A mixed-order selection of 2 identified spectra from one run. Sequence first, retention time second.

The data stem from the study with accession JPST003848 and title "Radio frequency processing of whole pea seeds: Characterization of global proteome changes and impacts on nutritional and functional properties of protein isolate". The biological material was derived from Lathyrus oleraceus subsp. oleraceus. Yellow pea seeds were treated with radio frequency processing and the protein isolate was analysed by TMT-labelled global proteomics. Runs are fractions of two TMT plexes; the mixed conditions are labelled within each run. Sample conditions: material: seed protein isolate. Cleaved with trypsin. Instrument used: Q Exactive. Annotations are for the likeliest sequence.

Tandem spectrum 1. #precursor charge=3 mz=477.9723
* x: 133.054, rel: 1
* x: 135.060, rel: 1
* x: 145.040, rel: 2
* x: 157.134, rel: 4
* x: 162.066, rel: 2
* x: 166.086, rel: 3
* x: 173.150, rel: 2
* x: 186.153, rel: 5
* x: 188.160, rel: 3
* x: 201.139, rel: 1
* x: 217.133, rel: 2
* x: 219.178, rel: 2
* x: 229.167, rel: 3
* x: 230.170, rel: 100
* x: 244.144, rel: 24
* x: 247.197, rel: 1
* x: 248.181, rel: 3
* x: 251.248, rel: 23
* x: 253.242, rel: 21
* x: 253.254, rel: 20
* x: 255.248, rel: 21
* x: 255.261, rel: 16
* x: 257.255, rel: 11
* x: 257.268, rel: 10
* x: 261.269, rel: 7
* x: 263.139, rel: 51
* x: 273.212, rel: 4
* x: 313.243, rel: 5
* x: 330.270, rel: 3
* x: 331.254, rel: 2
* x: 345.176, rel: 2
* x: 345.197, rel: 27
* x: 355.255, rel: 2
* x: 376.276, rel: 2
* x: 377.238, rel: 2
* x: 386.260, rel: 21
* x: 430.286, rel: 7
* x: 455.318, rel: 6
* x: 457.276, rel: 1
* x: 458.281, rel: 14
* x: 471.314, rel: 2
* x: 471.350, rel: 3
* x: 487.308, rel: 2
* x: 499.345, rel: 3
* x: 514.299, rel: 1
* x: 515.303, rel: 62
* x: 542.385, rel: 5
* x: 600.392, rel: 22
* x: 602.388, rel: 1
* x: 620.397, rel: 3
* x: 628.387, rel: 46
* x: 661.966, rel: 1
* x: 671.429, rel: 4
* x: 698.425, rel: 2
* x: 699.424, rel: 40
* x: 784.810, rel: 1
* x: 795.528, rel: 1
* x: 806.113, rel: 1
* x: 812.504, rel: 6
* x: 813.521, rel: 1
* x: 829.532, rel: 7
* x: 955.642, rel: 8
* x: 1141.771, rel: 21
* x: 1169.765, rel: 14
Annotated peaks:
ion	m/z
y1	166.086
y2	263.139
y3	620.397
b1	345.197
b2	458.281
b3	515.303
b4	628.387
b5	699.424
b6	812.504
b7	1169.765
y3-H2O	602.388
a2	430.286
a3	487.308
a4	600.392
a5	671.429
a7	1141.771
internal AIK(tmt)	542.385
intact tag	230.170
Proposed sequence: (tmt)-DLGLAIK(tmt)PF
Conf.: secure, 99%
Recorded at 73.9 min

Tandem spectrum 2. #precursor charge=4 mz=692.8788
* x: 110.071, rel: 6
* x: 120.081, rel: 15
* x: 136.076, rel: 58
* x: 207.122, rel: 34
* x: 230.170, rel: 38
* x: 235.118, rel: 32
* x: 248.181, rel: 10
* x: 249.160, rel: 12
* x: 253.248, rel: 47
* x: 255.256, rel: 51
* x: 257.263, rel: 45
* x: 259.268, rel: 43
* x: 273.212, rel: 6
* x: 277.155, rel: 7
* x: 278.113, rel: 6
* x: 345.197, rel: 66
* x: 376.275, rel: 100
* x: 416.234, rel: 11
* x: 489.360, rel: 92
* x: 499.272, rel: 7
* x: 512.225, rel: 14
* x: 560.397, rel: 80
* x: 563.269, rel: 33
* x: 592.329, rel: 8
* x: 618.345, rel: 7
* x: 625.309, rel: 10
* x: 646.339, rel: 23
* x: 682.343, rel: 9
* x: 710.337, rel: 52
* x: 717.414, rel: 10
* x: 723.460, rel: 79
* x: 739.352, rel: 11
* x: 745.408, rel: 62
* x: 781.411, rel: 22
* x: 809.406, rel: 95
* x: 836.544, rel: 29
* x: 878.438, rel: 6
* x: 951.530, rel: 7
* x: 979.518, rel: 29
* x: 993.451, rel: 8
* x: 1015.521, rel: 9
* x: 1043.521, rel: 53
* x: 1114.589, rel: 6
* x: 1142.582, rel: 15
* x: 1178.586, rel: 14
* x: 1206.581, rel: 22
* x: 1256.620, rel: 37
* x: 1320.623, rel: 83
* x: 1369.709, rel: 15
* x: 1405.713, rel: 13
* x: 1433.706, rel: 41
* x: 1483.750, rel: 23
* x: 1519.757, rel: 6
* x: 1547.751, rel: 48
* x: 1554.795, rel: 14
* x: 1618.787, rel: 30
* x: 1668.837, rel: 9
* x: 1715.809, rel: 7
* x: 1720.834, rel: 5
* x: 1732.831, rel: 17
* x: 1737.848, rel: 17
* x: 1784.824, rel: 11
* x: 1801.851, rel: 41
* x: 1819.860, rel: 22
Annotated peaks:
ion	m/z
y1	376.275
y2	489.360
y3	560.397
y4	723.460
y5	836.544
b1	345.197
b2	416.234
b3	563.269
b4	710.337
b5	809.406
b7	1043.521
b8	1206.581
b9	1320.623
b10	1433.706
b11	1547.751
b12	1618.787
b13	1732.831
b14	1819.860
b3-CH4SO	499.272
b4-CH4SO	646.339
b5-CH4SO	745.408
b7-CH4SO	979.518
b8-CH4SO	1142.582
b9-CH4SO	1256.620
b10-CH4SO	1369.709
b11-CH4SO	1483.750
b12-CH4SO	1554.795
b13-CH4SO	1668.837
b13-NH3	1715.809
b14-H2O	1801.851
a4	682.343
a5	781.411
a7	1015.521
a8	1178.586
a10	1405.713
a11	1519.757
internal PH-CO	207.122
internal PH	235.118
internal IY-CO	249.160
internal IY	277.155
internal YN	278.113
internal PHYN	512.225
internal PHYNL	625.309
internal PHYNLN	739.352
Imm-H	110.071
Imm-F	120.081
Imm-Y	136.076
intact tag	230.170
Proposed sequence: (tmt)-N(deam)AM(ox)FVPHYNLNANSIIYALK(tmt)
Conf.: secure, 99%
Recorded at 78.3 min